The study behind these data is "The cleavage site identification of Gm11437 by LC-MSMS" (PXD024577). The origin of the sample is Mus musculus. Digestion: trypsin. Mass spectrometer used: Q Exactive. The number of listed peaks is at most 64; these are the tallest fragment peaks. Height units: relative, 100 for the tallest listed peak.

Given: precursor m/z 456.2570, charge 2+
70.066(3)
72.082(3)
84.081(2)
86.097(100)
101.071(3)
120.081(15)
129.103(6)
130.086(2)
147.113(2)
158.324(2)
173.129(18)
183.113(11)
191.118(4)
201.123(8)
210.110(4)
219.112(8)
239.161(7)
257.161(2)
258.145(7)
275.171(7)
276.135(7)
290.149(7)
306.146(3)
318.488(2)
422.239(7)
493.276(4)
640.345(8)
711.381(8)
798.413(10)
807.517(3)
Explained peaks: y2 +KQ at 275.17 | y3 +F at 422.24 | y4 +A at 493.28 | y5 +F at 640.35 | y6 +A at 711.38 | y7 +S at 798.41 | b2 +LS at 201.12 | y2-18 at 257.16 | y2-17 at 258.15 | b2-18 at 183.11 | a2 at 173.13 | int(AF-28) at 191.12 | int(AF) at 219.11 | int(AFA) at 290.15 | int(SAF) at 306.15 | Imm-K-17 at 84.08 | Imm-L/I at 86.10 | Imm-Q at 101.07 | Imm-F at 120.08
Peptide call: LSAFAFKQ
Confidence: near certain, 99%
Molecular formula: C44H66N10O11 | Calculated mass: 910.4913 Da | Precursor error: +9.0 ppm | Cleavages seen: 6 of 7 | Protein's organism: Mus musculus | Residues whose order the peaks leave open: K7-Q8